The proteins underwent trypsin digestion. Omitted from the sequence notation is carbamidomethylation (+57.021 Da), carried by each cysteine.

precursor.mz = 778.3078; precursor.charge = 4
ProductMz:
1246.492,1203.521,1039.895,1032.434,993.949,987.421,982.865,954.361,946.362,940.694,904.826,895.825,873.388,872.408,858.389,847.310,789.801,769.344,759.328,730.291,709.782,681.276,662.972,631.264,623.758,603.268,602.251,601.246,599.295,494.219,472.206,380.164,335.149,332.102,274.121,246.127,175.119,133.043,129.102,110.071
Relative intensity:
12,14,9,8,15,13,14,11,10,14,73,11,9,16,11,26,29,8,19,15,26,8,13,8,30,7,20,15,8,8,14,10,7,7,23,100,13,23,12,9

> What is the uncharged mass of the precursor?
The m/z less the proton mass (1.00728), all multiplied by 4, is 3109.202 Da.

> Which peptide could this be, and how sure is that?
{"CIYGHQLCNGVDDCGDGSDEKEEHCR": "secure"}

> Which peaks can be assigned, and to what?
110.07: imm(H), 133.04: a1+, 175.12: y1+, 246.13: a2+, 274.12: b2+, 332.10: int(CNG), 335.15: y2+, 380.16: b6++, 472.21: y3+, 494.22: y7++, 601.25: y4+, 602.25: b10++, 603.27: a5+, 623.76: y10++, 631.26: b5+, 681.28: y11++, 709.78: y12++, 730.29: y5+, 759.33: b6+, 789.80: y13++, 847.31: y14++, 858.39: y6+, 872.41: b7+, 895.83: y15-H2O++, 904.83: y15++, 946.36: y24+++, 954.36: y16++, 982.87: y17++, 987.42: y7+, 1032.43: b8+, 1039.90: y18++, 1203.52: b10+, 1246.49: y10+

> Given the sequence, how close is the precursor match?
The computed m/z is 778.3077; the error is therefore +0.1 ppm.

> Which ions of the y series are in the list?
y1, y2, y3, y4, y5, y6, y7, y10, y11, y12, y13, y14, y15, y16, y17, y18 and y24.

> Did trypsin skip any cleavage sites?
Yes, 1: after K21.

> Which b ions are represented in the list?
b2, b5, b6, b7, b8 and b10.